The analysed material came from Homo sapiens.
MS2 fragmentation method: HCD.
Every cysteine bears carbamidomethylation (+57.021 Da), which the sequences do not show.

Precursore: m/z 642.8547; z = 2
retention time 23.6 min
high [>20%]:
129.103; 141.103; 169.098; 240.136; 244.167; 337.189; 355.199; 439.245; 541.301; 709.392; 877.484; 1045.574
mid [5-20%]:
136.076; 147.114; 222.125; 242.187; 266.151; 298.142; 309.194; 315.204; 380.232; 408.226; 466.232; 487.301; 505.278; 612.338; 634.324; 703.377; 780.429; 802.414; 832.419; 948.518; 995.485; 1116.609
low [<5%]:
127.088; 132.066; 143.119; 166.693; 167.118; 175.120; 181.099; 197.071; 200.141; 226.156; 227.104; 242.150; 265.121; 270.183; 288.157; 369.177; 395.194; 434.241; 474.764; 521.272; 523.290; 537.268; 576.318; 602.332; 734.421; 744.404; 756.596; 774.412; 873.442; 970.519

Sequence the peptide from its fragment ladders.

The precursor appears at m/z 642.8547 with charge 2+; its neutral mass is 1283.695 Da.

Reading the y ions from the C-terminus, with water plus a proton (19.018) as the start:
y1 147.114: +128.096 = K
y2 244.167: +97.053 = P
y3 315.204: +71.037 = A
y5 541.301: +226.097 = a gap that may be E + P (this step gives no order)
y6 612.338: +71.037 = A
y7 709.392: +97.054 = P
y8 780.429: +71.037 = A
y9 877.484: +97.055 = P
y10 948.518: +71.034 = A
y11 1045.574: +97.056 = P
y12 1116.609: +71.035 = A
The whole peptide (MH+) lies 168.09 above the last y ion, matching a gap that may be A + P (this step gives no order)

From the N-terminus, the b series, with one proton (1.007) as its origin:
b2 169.098: +168.091 = a gap that may be A + P (this step gives no order)
b3 240.136: +71.038 = A
b4 337.189: +97.053 = P
b5 408.226: +71.037 = A
b6 505.278: +97.052 = P
b7 576.318: +71.040 = A
b9 744.404: +168.086 = a gap that may be A + P (this step gives no order)

Reading, N- to C-terminus: [gap 168.091]APAPAPA[gap 226.097]APK (unresolved stretches are given as masses).

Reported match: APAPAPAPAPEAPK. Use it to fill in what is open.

168.091 Da is AP, whose residues add up to 168.090.
226.097 Da is PE, whose residues add up to 226.095.
The peptide's calculated mass is 1283.687 Da.

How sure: 0.99
Annotation: {"y1-H2O": 129.103, "a2": 141.103, "y1": 147.114, "b2": 169.098, "b3-H2O": 222.125, "y2-H2O": 226.156, "internal-PE": 227.104, "b3": 240.136, "y2": 244.167, "internal-PAP": 266.151, "internal-APE": 298.142, "a4": 309.194, "y3": 315.204, "b4": 337.189, "y7(2+)": 355.199, "internal-APEA": 369.177, "a5": 380.232, "internal-PAPE": 395.194, "b5": 408.226, "internal-PAPAP": 434.241, "y9(2+)": 439.245, "internal-PAPEA": 466.232, "y10(2+)": 474.764, "b6": 505.278, "y11(2+)": 523.290, "y5": 541.301, "b7": 576.318, "y6": 612.338, "y7": 709.392, "b9": 744.404, "y8": 780.429, "y9": 877.484, "y10": 948.518, "y11": 1045.574, "y12": 1116.609}